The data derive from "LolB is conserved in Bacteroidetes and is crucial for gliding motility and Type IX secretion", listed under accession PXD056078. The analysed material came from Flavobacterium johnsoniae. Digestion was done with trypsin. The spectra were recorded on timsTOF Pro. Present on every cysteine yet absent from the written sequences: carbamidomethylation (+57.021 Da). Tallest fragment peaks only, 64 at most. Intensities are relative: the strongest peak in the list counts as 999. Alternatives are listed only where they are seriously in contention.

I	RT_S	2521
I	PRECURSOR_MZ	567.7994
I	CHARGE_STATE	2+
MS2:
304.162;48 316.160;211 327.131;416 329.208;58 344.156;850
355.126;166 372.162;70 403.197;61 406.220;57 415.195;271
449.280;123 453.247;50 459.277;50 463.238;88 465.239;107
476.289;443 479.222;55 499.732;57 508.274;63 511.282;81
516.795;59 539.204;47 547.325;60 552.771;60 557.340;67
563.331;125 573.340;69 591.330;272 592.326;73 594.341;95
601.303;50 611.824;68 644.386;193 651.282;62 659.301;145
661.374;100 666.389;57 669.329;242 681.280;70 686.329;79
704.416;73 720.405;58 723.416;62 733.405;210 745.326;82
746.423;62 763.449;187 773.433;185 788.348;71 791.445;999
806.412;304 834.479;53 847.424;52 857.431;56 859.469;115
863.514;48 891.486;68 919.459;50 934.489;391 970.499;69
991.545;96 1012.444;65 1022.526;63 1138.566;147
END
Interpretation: SLKFPFAPGNG 99%
Matched intensity: 45%
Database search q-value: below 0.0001
Measured neutral mass: 1133.584 Da
Order not shown by the fragments: S1-L2, K3-F4, P8-G11
Fragment annotation: 327.131 y4-17, 344.156 y4, 415.195 y5, 463.238 internal FPFA, 476.289 b4, 573.340 b5, 720.405 b6, 763.449 a7, 773.433 b7-18, 791.445 b7, 934.489 y9